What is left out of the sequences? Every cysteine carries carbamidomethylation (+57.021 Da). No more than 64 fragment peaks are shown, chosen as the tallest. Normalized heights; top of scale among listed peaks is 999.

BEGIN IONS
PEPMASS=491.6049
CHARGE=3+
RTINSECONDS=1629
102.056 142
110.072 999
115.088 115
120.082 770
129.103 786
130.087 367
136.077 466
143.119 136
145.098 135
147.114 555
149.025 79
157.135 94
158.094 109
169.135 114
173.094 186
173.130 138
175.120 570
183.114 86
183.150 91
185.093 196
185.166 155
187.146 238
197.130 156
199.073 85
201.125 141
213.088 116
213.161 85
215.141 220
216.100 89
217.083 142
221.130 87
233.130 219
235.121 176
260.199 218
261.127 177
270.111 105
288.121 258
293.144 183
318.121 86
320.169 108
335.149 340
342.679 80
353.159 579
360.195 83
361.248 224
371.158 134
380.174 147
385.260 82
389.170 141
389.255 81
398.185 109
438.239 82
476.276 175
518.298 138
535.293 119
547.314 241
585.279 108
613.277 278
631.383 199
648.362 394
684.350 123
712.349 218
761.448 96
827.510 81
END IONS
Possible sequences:
- SQHPYVLTADTLK 99%
Modified residues: none
Elemental formula: C66H105N17O21
Theoretical neutral mass: 1471.7671 Da
Mass error: +17.5 ppm
Bond coverage: 10 of 12
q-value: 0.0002
Observed mass: 1471.793 Da
Assigned peaks:
mz,ion
147.114,y1
260.199,y2
361.248,y3
476.276,y4
547.314,y5
648.362,y6
761.448,y7
216.100,b2
353.159,b3
613.277,b5
712.349,b6
129.103,y1-H2O
130.087,y1-NH3
199.073,b2-NH3
335.149,b3-H2O
585.279,a5
684.350,a6
270.111,TAD-H2O internal
288.121,TAD internal
360.195,PYV internal
389.170,TADT internal
398.185,HPY internal
110.072,H immonium
136.077,Y immonium

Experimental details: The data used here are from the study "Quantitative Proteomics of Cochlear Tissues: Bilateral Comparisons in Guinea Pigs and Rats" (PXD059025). The study covers Rattus norvegicus and Cavia porcellus. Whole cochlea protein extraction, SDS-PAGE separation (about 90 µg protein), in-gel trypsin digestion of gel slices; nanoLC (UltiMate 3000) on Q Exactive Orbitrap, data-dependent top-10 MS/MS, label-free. Recorded for this sample: run type: fraction series; material: cochlea (whole tissue); health: healthy; extract: SDS-PAGE in-gel trypsin digest; fraction: gel slice 2. Proteins were subjected to digestion with trypsin. Recorded with HCD fragmentation (instrument: Q Exactive).